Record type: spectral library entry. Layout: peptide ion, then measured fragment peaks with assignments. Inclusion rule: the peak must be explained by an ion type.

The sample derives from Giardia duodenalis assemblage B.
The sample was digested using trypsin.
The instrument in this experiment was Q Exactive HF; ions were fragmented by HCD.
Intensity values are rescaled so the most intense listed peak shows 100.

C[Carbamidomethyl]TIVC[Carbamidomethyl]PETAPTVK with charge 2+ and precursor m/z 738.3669
102.055 [8.1] "imm(E)"
129.102 [32.3] "y(1)-H2O"
130.086 [9.8] "y(1)-NH3"
133.043 [26.6] "a(1)"
147.113 [27.9] "y(1)"
183.113 [10.9] "int(TV-H2O)"
199.108 [6.7] "int(PT)"
201.123 [27.5] "int(TV)"
215.138 [7.6] "int(TI)"
234.091 [32.3] "a(2)"
260.108 [9.0] "int(VC[Carbamidomethyl])"
262.085 [74.1] "b(2)"
347.175 [11.9] "a(3)"
357.159 [87.5] "b(3)-H2O"
375.170 [79.6] "b(3)"
399.190 [7.8] "int(PETA)"
426.271 [7.9] "y(4)-H2O"
444.281 [71.2] "y(4)"
446.242 [11.6] "a(4)"
474.240 [22.1] "b(4)"
501.752 [7.2] "y(9)^2"
515.322 [12.6] "y(5)"
842.462 [100.0] "y(8)"
985.464 [8.1] "y(9)-NH3"
1002.493 [85.3] "y(9)"
1101.561 [63.4] "y(10)"
1214.644 [22.3] "y(11)"
Probability: 0.99

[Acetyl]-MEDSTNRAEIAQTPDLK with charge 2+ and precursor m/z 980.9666
147.113 [29.8] "y(1)"
174.058 [4.5] "b(1)"
185.092 [2.2] "int(PD-CO)"
200.103 [4.9] "int(AQ)"
212.104 [2.7] "int(QT-H2O)"
213.087 [23.7] "int(PD)"
230.114 [4.0] "int(QT)"
242.186 [9.7] "y(2)-H2O"
245.078 [3.6] "int(ED)"
260.197 [100.0] "y(2)"
301.152 [4.7] "int(AQT)"
314.134 [8.8] "int(TPD)"
326.171 [14.8] "int(PDL)"
375.222 [5.5] "y(3)"
418.129 [2.5] "b(3)"
427.217 [3.2] "int(TPDL)"
454.266 [9.0] "y(4)-H2O"
472.276 [91.7] "y(4)"
538.723 [3.9] "b(9)^2"
555.312 [5.1] "y(5)-H2O"
573.325 [29.1] "y(5)"
595.262 [3.7] "b(10)^2"
630.781 [3.3] "b(11)^2"
683.370 [2.7] "y(6)-H2O"
684.357 [3.4] "y(6)-NH3"
701.383 [6.6] "y(6)"
745.333 [6.1] "b(13)^2"
772.409 [46.3] "y(7)"
829.917 [7.8] "y(15)^2"
842.863 [2.3] "b(15)-NH3^2"
876.354 [6.6] "b(7)"
885.510 [7.4] "y(8)"
947.393 [3.5] "b(8)"
971.962 [27.6] "precursor-H2O^2"
1014.544 [2.7] "y(9)"
1076.430 [32.5] "b(9)"
1085.587 [4.5] "y(10)"
1189.516 [28.6] "b(10)"
1260.552 [26.4] "b(11)"
1360.607 [6.6] "a(12)"
1388.608 [37.6] "b(12)"
1461.655 [23.3] "a(13)"
1471.647 [10.0] "b(13)-H2O"
1489.655 [58.8] "b(13)"
1684.720 [3.4] "b(15)-NH3"
1701.734 [56.7] "b(15)"
1814.826 [9.5] "b(16)"
Probability: 0.99